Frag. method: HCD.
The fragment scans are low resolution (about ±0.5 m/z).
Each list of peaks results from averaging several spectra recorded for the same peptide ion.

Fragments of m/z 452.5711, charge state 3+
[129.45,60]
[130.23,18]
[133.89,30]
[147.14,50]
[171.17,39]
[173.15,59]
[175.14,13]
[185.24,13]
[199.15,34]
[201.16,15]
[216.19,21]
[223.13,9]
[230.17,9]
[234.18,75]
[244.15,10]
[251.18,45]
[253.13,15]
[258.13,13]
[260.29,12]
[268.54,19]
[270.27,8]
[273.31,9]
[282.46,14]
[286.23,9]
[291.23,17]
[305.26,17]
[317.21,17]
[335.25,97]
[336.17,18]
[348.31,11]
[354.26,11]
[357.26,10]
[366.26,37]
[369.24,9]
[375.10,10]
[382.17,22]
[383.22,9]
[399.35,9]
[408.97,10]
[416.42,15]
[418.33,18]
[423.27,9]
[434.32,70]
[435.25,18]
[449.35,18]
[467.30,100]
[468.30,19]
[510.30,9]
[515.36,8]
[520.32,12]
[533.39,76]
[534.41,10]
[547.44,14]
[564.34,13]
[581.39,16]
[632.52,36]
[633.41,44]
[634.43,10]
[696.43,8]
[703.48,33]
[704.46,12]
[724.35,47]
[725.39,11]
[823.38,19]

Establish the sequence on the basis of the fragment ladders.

The precursor sits at m/z 452.5711 with charge 3+, so the neutral mass is 1354.691 Da.

y fragments, read from the C-terminus, starting with one water and one proton (19.018):
y1 147.14: +128.12 = K/Q
y2 234.18: +87.04 = S
y3 335.25: +101.07 = T
y4 434.32: +99.07 = V
y5 533.39: +99.07 = V
y6 632.52: +99.13 = V
Last y ion to whole peptide (MH+): 723.18 = a stretch that the mass alone does not identify

b ladder from the N-terminus, baseline proton = 1.007:
b2 251.18: +250.17 = a gap that may be C + F, or C + M(+15.99), or H + L/I, or S + Y (this step gives no order)
b3 366.26: +115.08 = D
b4 467.30: +101.04 = T
b5 564.34: +97.04 = P
b? 724.35: +160.01 = a gap that may be C + G (this step gives no order)
b? 823.38: +99.03 = V

So far the sequence reads <250.17>DTP<160.01>VVVTS(K/Q), with masses in place of the unread parts.

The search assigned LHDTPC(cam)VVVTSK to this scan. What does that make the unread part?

- LH: calculated 250.143, observed 250.17
- C(cam): calculated 160.031, observed 160.01
Total: 1354.691 Da calculated, 1354.691 Da from the precursor.

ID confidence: firm
Fragment annotation: 147.14 (y1) | 216.19 (y2-H2O) | 234.18 (y2) | 251.18 (b2) | 335.25 (y3) | 366.26 (b3) | 434.32 (y4) | 435.25 (y4 iso1) | 467.30 (b4) | 468.30 (b4 iso1) | 515.36 (y5-H2O) | 533.39 (y5) | 534.41 (y5 iso1) | 564.34 (b5) | 632.52 (y6) | 724.35 (b6) | 725.39 (b6 iso1) | 823.38 (b7)